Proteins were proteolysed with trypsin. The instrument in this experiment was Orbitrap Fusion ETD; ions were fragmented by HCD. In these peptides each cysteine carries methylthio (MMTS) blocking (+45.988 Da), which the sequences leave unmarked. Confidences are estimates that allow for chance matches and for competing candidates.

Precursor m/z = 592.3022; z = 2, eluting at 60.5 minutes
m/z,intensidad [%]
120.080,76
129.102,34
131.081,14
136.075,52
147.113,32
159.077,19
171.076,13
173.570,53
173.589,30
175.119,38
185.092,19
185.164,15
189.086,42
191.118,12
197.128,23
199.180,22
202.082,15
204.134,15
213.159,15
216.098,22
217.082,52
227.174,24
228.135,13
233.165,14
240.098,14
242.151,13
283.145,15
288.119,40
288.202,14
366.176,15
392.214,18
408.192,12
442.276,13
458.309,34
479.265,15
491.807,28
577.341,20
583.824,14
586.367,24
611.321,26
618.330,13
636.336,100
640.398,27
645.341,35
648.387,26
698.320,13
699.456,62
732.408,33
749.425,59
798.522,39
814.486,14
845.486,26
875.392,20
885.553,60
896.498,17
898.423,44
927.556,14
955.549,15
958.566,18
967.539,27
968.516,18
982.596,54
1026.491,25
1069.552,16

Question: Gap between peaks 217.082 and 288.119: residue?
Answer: They sit 71.037 apart, and that matches alanine (A) (residue mass 71.037).

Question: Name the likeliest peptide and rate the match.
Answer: SEAFLPFSTGK [very high, 99%]

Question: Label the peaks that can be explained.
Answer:
147.113,y1 +K
204.134,y2 +G
392.214,y4 +ST
636.336,y6 +PF
749.425,y7 +L
896.498,y8 +F
217.082,b2 +SE
288.119,b3 +A
129.102,y1-H2O
618.330,y6-H2O
189.086,a2
120.080,Imm-F

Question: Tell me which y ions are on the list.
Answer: y1, y2, y4, y6, y7 and y8.

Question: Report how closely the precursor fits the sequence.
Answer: The calculated m/z is 592.3033, so the error is -1.9 ppm.